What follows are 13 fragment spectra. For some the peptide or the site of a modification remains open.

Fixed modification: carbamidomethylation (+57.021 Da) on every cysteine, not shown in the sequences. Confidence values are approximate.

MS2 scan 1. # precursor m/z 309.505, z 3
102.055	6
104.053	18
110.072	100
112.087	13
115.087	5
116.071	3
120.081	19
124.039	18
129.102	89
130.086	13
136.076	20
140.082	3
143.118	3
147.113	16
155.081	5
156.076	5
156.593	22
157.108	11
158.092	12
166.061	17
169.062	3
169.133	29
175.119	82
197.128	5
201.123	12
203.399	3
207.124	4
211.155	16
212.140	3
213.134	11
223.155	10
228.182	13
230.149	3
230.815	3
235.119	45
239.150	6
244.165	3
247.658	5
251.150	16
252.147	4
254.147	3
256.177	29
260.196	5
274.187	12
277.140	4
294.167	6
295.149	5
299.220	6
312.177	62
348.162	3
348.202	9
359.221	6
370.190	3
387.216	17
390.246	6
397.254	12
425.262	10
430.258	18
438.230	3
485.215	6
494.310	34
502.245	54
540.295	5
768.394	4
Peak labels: 175.119 (y1 +R), 312.177 (y2 +H), 156.593 (y2²⁺), 425.262 (y3 +I), 213.134 (y3²⁺), 540.295 (y4 +D), 256.177 (b2 +RV), 387.216 (b3 +M), 502.245 (b4 +D), 157.108 (y1-H2O), 158.092 (y1-NH3), 294.167 (y2-H2O), 295.149 (y2-NH3), 239.150 (b2-NH3), 120.081 (b2-NH3²⁺), 370.190 (b3-NH3), 485.215 (b4-NH3), 228.182 (a2), 359.221 (a3), 223.155 (internal IH-CO), 251.150 (internal IH), 104.053 (imm M), 110.072 (imm H), 112.087 (imm R-NH3)
Best hit: RVMDIHR
Probability: 99%
Competing matches: none
Modified residues: none
Molecular formula: C38H67N15O10S
Monoisotopic mass: 925.4916 Da
Backbone bonds with an ion: 5 of 6
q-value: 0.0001
From protein: DnaJ homolog 1, mitochondrial (NCU05196, V5IP41)
Location: 468-474
Measured neutral mass: 925.493 Da

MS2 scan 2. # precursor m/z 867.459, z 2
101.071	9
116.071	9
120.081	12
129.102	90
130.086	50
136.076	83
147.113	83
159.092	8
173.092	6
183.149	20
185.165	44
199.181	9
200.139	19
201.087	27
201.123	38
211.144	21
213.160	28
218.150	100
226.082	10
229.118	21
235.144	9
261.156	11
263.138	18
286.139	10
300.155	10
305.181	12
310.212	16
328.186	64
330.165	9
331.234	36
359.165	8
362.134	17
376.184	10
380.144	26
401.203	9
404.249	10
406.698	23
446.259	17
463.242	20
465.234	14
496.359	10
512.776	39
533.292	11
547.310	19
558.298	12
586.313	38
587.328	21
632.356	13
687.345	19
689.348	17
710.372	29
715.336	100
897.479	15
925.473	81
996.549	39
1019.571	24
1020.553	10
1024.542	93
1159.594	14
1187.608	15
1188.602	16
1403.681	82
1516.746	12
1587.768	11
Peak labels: 147.113 (y1 +K), 218.150 (y2 +A), 331.234 (y3 +I), 446.259 (y4 +D), 547.310 (y5 +T), 710.372 (y6 +Y), 1019.571 (y9 +PLV), 359.165 (b3 +SRD), 715.336 (b6 +NLE), 406.698 (b7²⁺ +P), 925.473 (b8 +L), 463.242 (b8²⁺), 1024.542 (b9 +V), 512.776 (b9²⁺), 1187.608 (b10 +Y), 1403.681 (b12 +TD), 129.102 (y1-H2O), 130.086 (y1-NH3), 200.139 (y2-H2O), 201.123 (y2-NH3), 687.345 (a6), 897.479 (a8), 996.549 (a9), 183.149 (internal PL-CO), 185.165 (internal LV-CO), 211.144 (internal PL), 213.160 (internal LV), 229.118 (internal DI), 235.144 (internal VY-CO), 263.138 (internal VY), 300.155 (internal DIA), 310.212 (internal PLV), 330.165 (internal TDI), 362.134 (internal YTD-H2O), 380.144 (internal YTD), 401.203 (internal TDIA), 689.348 (internal PLVYTD), 136.076 (imm Y), 1188.602 (b10 iso1)
Best hit: SRDNLEPLVYTDIAK
Probability: 99%
Competing matches: none
Modified residues: none
Molecular formula: C76H124N20O26
Monoisotopic mass: 1732.8996 Da
Backbone bonds with an ion: 10 of 14
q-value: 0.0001
From protein: Tyrosine--tRNA ligase (NCU07755, Q7S1S3)
Location: 305-319
Measured neutral mass: 1732.903 Da

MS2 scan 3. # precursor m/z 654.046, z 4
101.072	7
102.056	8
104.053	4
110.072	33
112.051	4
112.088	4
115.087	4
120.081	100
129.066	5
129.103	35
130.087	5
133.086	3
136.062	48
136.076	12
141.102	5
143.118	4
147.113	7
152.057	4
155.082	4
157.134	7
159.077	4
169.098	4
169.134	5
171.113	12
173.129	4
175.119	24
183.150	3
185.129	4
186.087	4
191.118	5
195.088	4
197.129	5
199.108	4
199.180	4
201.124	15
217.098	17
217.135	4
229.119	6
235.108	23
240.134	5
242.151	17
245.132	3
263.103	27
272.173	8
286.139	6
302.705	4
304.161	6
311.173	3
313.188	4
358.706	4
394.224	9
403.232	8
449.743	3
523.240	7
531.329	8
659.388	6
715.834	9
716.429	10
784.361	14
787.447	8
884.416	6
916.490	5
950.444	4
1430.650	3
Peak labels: 175.119 (y1 +R), 304.161 (y2 +E), 403.232 (y3 +V), 531.329 (y4 +K), 659.388 (y5 +Q), 358.706 (y6²⁺ +G), 787.447 (y7 +A), 394.224 (y7²⁺), 916.490 (y8 +E), 784.361 (y22³⁺), 263.103 (b2 +FD), 449.743 (y8-H2O²⁺), 1430.650 (y14-H3PO4), 715.834 (y14-H3PO4²⁺), 884.416 (y17-H3PO4²⁺), 235.108 (a2), 129.066 (internal GA), 143.118 (internal LG-CO), 157.134 (internal AL-CO), 171.113 (internal LG), 173.129 (internal SL-CO), 185.129 (internal AL), 186.087 (internal GQ), 195.088 (internal HG), 201.124 (internal SL), 217.135 (internal LM-CO), 229.119 (internal DL), 242.151 (internal LGA), 245.132 (internal LM), 286.139 (internal DLG), 101.072 (imm Q), 102.056 (imm E), 104.053 (imm M), 110.072 (imm H), 112.088 (imm R-NH3), 120.081 (imm F)
Best hit: FDLGALMSLHGES[Phospho]GSDEAGQKVER
Probability: 50%
Competing matches: FDLGALMSLHGESGS[Phospho]DEAGQKVER, 35%
Positional isomers that this scan does not fully resolve.
From protein: Small ribosomal subunit protein eS1 (rps1, Q871N9)
Location: 223-246
Measured neutral mass: 2612.155 Da

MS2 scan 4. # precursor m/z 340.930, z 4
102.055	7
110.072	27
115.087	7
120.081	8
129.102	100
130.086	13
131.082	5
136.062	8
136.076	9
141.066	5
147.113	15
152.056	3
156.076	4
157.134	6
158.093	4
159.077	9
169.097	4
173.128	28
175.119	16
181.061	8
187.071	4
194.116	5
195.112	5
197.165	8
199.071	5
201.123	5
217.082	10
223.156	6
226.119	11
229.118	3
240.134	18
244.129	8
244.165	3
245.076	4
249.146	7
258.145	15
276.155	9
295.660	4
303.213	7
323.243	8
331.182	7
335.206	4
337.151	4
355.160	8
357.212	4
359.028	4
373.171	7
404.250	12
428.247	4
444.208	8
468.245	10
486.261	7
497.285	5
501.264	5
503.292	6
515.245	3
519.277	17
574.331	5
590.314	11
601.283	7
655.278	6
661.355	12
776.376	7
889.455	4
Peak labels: 147.113 (y1 +K), 276.155 (y2 +E), 404.250 (y3 +K), 519.277 (y4 +D), 590.314 (y5 +A), 295.660 (y5²⁺), 661.355 (y6 +A), 331.182 (y6²⁺), 776.376 (y7 +D), 889.455 (y8 +L), 129.102 (y1-H2O), 130.086 (y1-NH3), 258.145 (y2-H2O), 194.116 (y3-NH3²⁺), 501.264 (y4-H2O), 355.160 (internal DEK-H2O), 357.212 (internal KLD), 373.171 (internal DEK), 428.247 (internal KLDA), 444.208 (internal ADKE), 102.055 (imm E)
Best hit: VDEKLDAADKEK
Probability: 99%
Competing matches: none
Modified residues: none
Molecular formula: C57H97N15O23
Monoisotopic mass: 1359.6882 Da
Backbone bonds with an ion: 8 of 11
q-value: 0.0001
From protein: Heat shock 70 kDa protein (hsps-1, Q01233)
Location: 557-568
Measured neutral mass: 1359.691 Da

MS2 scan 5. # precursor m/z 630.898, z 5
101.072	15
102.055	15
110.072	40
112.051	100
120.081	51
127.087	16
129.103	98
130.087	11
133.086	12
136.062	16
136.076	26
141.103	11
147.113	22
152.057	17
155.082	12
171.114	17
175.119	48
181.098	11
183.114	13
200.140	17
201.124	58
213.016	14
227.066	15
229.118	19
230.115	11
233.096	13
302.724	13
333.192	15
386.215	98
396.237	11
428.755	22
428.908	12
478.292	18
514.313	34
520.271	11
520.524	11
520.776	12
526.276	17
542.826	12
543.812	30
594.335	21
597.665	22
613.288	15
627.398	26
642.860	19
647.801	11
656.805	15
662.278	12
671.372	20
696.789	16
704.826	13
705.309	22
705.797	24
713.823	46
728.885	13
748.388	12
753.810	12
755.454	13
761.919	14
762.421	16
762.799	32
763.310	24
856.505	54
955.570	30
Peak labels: 175.119 (y1 +R), 386.215 (y3 +PN), 514.313 (y4 +K), 627.398 (y5 +L), 755.454 (y6 +Q), 856.505 (y7 +T), 428.755 (y7²⁺), 955.570 (y8 +V), 478.292 (y8²⁺), 543.812 (y9²⁺ +M), 594.335 (y10²⁺ +T), 642.860 (y11²⁺ +P), 428.908 (y11³⁺), 671.372 (y12²⁺ +G), 728.885 (y13²⁺ +D), 229.118 (b2 +DL), 662.278 (b10²⁺), 705.797 (b11²⁺ +S), 762.799 (b12²⁺ +N), 748.388 (y14-H2O²⁺), 613.288 (b10-H3PO4²⁺), 656.805 (b11-H3PO4²⁺), 696.789 (b11-H2O²⁺), 713.823 (b12-H3PO4²⁺), 753.810 (b12-H2O²⁺), 201.124 (a2), 127.087 (internal GP-CO), 155.082 (internal GP), 171.114 (internal LG), 230.115 (internal TQ), 233.096 (internal TM), 101.072 (imm Q), 102.055 (imm E), 110.072 (imm H), 120.081 (imm F)
Best hit: DLEHRKS[Phospho]FDDSNLGDGPTMVTQLKPNR
Probability: 95%
Competing matches: none
Modified residues: phosphorylation on S7
Molecular formula: C129H209N40O48PS
Monoisotopic mass: 3149.4601 Da
Backbone bonds with an ion: 16 of 26
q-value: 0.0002
From protein: Protein transporter sec72 (NCU07658, Q7SAX4)
Location: 259-285
Measured neutral mass: 3149.454 Da

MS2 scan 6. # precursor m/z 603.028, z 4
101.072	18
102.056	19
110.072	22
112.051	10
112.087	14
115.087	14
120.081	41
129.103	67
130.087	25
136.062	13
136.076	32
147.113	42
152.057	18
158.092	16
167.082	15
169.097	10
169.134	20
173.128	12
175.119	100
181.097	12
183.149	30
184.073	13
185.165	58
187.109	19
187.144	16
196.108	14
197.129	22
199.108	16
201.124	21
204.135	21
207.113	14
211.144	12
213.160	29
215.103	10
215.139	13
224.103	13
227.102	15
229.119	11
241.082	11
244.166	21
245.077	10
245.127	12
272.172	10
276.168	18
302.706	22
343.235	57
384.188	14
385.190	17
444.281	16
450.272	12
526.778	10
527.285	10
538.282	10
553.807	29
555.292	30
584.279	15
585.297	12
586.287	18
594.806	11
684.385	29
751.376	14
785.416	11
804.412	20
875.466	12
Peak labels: 147.113 (y1 +K), 450.272 (y4 +FGV), 684.385 (y6 +PH), 213.160 (b2 +LV), 129.103 (y1-H2O), 130.087 (y1-NH3), 526.778 (y10-H3PO4²⁺), 185.165 (a2), 538.282 (internal PHFGV), 102.056 (imm E), 110.072 (imm H), 120.081 (imm F)
Best hit: LVEEDENDTITS[Phospho]PTTPHFGVK
Probability: 70%
Competing matches: LVEEDENDTITSPTT[Phospho]PHFGVK, 10%; anything else, 20%
Positional isomers that this scan does not fully resolve.
Measured neutral mass: 2408.083 Da

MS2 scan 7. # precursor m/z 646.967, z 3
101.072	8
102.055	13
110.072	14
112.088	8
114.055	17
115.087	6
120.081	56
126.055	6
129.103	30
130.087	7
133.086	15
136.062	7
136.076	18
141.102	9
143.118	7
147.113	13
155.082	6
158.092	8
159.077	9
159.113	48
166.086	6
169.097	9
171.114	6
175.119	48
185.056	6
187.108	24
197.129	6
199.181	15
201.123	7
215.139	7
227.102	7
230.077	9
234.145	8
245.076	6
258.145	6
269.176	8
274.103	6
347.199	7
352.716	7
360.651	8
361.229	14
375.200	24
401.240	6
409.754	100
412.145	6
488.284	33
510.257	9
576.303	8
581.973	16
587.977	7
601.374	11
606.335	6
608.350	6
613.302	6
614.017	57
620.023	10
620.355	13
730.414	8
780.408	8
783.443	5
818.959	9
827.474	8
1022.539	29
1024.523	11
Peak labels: 175.119 (y1 +R), 375.200 (y3 +AE), 488.284 (y4 +L), 601.374 (y5 +I), 730.414 (y6 +E), 114.055 (b1 +[Acetyl]-A), 158.092 (y1-NH3), 412.145 (b4-H3PO4), 102.055 (imm E), 112.088 (imm R-NH3)
Best hit: [Acetyl]-ADNS[Phospho]LDRSLDEILAER
Probability: 65%
Competing matches: [Acetyl]-ADNSLDRS[Phospho]LDEILAER, 25%
Positional isomers that this scan does not fully resolve.
From protein: RRM domain-containing protein (NCU07421, Q7S1F3)
Location: 2-17
Measured neutral mass: 1937.879 Da

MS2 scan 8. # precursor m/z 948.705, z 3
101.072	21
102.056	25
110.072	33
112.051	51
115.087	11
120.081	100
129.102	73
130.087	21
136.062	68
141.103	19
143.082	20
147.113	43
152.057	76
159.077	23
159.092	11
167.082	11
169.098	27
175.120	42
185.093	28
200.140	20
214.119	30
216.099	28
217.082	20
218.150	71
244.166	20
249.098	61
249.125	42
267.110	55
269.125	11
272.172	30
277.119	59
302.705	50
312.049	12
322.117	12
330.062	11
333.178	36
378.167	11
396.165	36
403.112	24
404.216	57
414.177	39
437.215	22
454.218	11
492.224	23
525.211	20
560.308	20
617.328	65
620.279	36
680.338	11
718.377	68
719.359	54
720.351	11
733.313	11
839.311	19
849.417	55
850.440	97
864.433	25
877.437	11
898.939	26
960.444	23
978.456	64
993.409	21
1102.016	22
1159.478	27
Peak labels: 147.113 (y1 +K), 218.150 (y2 +A), 333.178 (y3 +D), 404.216 (y4 +A), 560.308 (y6 +GV), 617.328 (y7 +G), 718.377 (y8 +T), 849.417 (y9 +M), 978.456 (y10 +E), 277.119 (b2 +FE), 378.167 (b3 +T), 129.102 (y1-H2O), 130.087 (y1-NH3), 200.140 (y2-H2O), 960.444 (y10-H2O), 733.313 (b7-H3PO4), 249.125 (a2), 214.119 (internal GGV), 216.099 (internal TGG), 403.112 (internal GDDD), 101.072 (imm Q), 102.056 (imm E), 120.081 (imm F)
Best hit: FETTAS[Phospho]NPAS[Phospho]AQGDDDVEMTGGVADAK
Probability: 55%
Competing matches: FETT[Phospho]ASNPAS[Phospho]AQGDDDVEMTGGVADAK, 20%; FETT[Phospho]AS[Phospho]NPASAQGDDDVEMTGGVADAK, 10%; anything else, 15%
Positional isomers that this scan does not fully resolve.
From protein: WHIM1 domain-containing protein (NCU00412, Q7RYP9)
Location: 385-411
Measured neutral mass: 2843.093 Da

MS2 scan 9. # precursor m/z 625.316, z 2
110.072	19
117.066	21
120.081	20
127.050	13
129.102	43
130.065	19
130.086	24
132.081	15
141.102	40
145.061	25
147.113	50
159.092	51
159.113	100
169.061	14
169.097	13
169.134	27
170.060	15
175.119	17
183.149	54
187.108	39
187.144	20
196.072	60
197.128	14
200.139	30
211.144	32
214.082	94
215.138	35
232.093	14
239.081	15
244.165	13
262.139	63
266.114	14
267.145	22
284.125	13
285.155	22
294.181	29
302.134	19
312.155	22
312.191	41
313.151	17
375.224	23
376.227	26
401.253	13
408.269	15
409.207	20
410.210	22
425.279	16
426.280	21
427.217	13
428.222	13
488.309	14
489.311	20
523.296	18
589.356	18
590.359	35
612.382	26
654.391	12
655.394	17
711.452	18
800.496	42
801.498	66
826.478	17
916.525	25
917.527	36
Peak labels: 175.119 (y1 +R), 313.151 (b3 +NPT), 285.155 (a3), 159.092 (imm W)
Best hit: NPTSVYNWLR
Probability: 40%
Competing matches: PLFSSDLDLDK, 5%; anything else, 55%
Different peptides fit this precursor.
Measured neutral mass: 1248.617 Da

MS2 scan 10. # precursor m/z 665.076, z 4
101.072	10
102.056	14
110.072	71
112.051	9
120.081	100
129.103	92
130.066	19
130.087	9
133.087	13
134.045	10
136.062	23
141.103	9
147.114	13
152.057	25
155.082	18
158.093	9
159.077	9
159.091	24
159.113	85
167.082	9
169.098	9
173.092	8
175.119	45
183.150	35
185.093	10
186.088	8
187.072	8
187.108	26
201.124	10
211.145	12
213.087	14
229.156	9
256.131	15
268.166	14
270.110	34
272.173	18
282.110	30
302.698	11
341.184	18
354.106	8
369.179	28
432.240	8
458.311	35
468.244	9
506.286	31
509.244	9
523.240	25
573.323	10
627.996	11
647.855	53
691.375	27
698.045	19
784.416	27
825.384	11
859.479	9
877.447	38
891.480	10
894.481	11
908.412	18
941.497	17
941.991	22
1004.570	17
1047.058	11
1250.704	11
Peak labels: 175.119 (y1 +R), 458.311 (y4 +GLL), 894.481 (y8), 647.855 (y11²⁺ +PFR), 432.240 (y11³⁺), 691.375 (y12²⁺ +S), 784.416 (y13²⁺ +W), 877.447 (y15²⁺ +GE), 941.497 (y16²⁺ +K), 627.996 (y16³⁺), 698.045 (y18³⁺ +PI), 187.108 (b2 +SV), 354.106 (b3 +S[Phospho]), 158.093 (y1-NH3), 169.098 (b2-H2O), 256.131 (b3-H3PO4), 159.113 (a2), 159.077 (internal GE-CO), 167.082 (internal SP-H2O), 183.150 (internal PI-CO), 185.093 (internal SP), 187.072 (internal GE), 211.145 (internal PI), 213.087 (internal PD), 102.056 (imm E), 110.072 (imm H), 120.081 (imm F), 159.091 (imm W), 941.991 (y16²⁺ iso1)
Best hit: SVS[Phospho]PDPIKGEWSPFRPHSDGLLR
Probability: 95%
Competing matches: none
Modified residues: phosphorylation on S3
Molecular formula: C116H178N33O37P
Monoisotopic mass: 2656.2799 Da
Backbone bonds with an ion: 11 of 22
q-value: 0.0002
From protein: Nuclear elongation and deformation protein 1 (NCU03137, Q7SDV3)
Location: 158-180
Measured neutral mass: 2656.275 Da

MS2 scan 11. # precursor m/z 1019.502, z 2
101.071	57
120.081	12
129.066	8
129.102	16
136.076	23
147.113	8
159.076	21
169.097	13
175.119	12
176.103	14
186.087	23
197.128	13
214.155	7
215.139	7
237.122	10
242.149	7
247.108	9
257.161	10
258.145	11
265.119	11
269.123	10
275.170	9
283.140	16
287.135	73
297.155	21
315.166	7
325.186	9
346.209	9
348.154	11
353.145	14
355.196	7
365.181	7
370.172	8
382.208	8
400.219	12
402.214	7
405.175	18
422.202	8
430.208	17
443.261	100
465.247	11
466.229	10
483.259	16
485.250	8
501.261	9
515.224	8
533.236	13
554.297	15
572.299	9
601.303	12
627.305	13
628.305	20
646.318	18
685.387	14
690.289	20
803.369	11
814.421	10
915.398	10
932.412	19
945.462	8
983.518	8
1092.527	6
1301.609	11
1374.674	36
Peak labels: 147.113 (y1 +K), 275.170 (y2 +Q), 346.209 (y3 +A), 443.261 (y4 +P), 572.299 (y5 +E), 685.387 (y6 +L), 814.421 (y7 +E), 945.462 (y8 +M), 1092.527 (y9 +F), 1374.674 (y12 +PAN), 159.076 (b2 +TG), 287.135 (b3 +Q), 400.219 (b4 +L), 501.261 (b5 +T), 129.102 (y1-H2O), 257.161 (y2-H2O), 258.145 (y2-NH3), 554.297 (y5-H2O), 269.123 (b3-H2O), 382.208 (b4-H2O), 483.259 (b5-H2O), 646.318 (b6-H2O), 169.097 (internal PA), 186.087 (internal GQ), 197.128 (internal LT-H2O), 214.155 (internal QL-CO), 215.139 (internal LT), 237.122 (internal TY-CO), 242.149 (internal QL), 247.108 (internal TY-H2O), 265.119 (internal TY), 283.140 (internal PAN), 297.155 (internal PAQ), 430.208 (internal PANF), 690.289 (internal PANFME), 101.071 (imm Q), 120.081 (imm F), 136.076 (imm Y)
Best hit: TGQLTYPANFMELEPAQK
Probability: 99%
Competing matches: none
Modified residues: none
Molecular formula: C91H140N22O29S
Monoisotopic mass: 2036.9877 Da
Backbone bonds with an ion: 14 of 17
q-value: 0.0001
From protein: Fatty acid synthase subunit alpha (cel-1, V5IMT9)
Location: 1700-1717
Measured neutral mass: 2036.989 Da

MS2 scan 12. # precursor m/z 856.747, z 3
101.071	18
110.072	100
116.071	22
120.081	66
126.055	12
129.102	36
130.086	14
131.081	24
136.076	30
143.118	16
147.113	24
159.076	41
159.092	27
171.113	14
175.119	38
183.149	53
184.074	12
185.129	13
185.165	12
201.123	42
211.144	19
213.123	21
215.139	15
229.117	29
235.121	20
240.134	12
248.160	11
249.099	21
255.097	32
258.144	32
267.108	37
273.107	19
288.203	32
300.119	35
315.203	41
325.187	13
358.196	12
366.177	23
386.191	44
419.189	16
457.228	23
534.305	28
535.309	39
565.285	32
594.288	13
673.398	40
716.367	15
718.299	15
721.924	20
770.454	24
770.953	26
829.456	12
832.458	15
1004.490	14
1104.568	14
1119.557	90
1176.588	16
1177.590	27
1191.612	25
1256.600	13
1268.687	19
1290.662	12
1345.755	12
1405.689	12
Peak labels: 147.113 (y1 +K), 315.203 (y3 +PA), 716.367 (y6 +YTH), 829.456 (y7 +L), 1104.568 (y10 +GFA), 1191.612 (y11 +S), 1290.662 (y12 +V), 1405.689 (y13 +D), 1004.490 (y19²⁺), 159.076 (b2 +SA), 258.144 (b3 +V), 129.102 (y1-H2O), 130.086 (y1-NH3), 201.123 (y2-NH3), 535.309 (y5-H2O), 240.134 (b3-H2O), 131.081 (a2), 300.119 (internal PSD), 419.189 (internal DFGV), 110.072 (imm H), 120.081 (imm F), 136.076 (imm Y)
Best hit: SAVESSPSDFGVDVSGFALYTHPAK
Probability: 90%
Competing matches: none
Modified residues: none
Molecular formula: C115H170N28O39
Monoisotopic mass: 2567.2180 Da
Backbone bonds with an ion: 11 of 24
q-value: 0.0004
From protein: 7alpha-cephem-methoxylase P8 chain related protein (NCU00847, Q7SD92)
Location: 90-114
Measured neutral mass: 2567.219 Da

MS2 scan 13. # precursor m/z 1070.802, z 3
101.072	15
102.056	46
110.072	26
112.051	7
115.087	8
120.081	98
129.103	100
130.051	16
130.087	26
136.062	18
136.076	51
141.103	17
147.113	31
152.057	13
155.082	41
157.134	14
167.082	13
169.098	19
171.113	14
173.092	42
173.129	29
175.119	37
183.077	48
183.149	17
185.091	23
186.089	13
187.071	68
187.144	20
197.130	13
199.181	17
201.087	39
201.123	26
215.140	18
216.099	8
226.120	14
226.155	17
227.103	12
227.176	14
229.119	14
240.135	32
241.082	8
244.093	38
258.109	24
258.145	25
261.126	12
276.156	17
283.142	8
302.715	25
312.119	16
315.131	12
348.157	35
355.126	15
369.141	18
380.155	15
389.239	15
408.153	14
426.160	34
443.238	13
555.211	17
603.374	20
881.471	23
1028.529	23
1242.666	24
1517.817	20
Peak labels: 147.113 (y1 +K), 276.156 (y2 +E), 389.239 (y3 +I), 603.374 (y5 +TL), 881.471 (y7 +YD), 1028.529 (y8 +F), 1242.666 (y10 +TL), 201.087 (b2 +EA), 129.103 (y1-H2O), 130.087 (y1-NH3), 258.145 (y2-H2O), 183.077 (b2-H2O), 312.119 (b3-H2O), 369.141 (b4-H2O), 426.160 (b5-H2O), 555.211 (b6-H2O), 102.056 (a1), 173.092 (a2), 244.093 (internal EGG), 258.109 (internal AEG), 315.131 (internal AEGG), 120.081 (imm F), 136.076 (imm Y)
Best hit: EAEGGEAGS[Phospho]DADEEEKNAVTLFYDTLIEK
Probability: 75%
Competing matches: EAEGGEAGSDADEEEKNAVT[Phospho]LFYDTLIEK, 15%
Positional isomers that this scan does not fully resolve.
From protein: FACT complex subunit ctc-1 (ctc-1, Q7RWW0)
Location: 192-220
Measured neutral mass: 3209.384 Da

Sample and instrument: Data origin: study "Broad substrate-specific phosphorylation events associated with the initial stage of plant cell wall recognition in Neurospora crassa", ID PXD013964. Source species: Neurospora crassa. Proteolysis was carried out with trypsin. Mass spectrometer used: Q Exactive.